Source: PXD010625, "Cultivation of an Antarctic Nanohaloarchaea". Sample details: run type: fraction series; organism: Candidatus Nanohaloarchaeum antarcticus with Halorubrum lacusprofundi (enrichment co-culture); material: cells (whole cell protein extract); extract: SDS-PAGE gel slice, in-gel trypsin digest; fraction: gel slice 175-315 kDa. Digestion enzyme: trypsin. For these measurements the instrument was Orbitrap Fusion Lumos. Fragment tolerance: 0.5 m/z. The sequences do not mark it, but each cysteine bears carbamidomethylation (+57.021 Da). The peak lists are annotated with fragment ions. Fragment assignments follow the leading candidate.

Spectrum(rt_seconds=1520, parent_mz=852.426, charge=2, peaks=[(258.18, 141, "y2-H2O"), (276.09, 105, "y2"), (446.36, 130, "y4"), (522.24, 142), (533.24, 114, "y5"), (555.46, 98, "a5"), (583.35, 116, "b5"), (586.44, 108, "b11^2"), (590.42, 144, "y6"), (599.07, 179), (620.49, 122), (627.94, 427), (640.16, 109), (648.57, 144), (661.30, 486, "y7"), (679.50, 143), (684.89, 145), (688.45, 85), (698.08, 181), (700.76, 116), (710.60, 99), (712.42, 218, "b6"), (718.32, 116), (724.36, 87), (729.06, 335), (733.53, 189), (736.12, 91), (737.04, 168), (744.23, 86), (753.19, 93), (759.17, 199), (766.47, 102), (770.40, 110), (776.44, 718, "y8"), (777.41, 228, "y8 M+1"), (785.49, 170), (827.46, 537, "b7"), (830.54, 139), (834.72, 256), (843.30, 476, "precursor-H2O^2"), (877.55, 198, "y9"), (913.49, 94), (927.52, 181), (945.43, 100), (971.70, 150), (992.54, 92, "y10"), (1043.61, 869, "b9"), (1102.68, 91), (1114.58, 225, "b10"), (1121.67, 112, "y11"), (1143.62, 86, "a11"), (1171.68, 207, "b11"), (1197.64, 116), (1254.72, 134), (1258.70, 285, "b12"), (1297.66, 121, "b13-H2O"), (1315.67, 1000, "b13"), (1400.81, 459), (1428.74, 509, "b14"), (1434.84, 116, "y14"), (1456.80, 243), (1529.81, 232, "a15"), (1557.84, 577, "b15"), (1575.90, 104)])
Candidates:
#1 IREALEDTDAGSGIEK: almost certain
Modified residues: none; Share of listed intensity explained: 59%; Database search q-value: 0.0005; Stretches of unproven order: I1-R2, E3-L5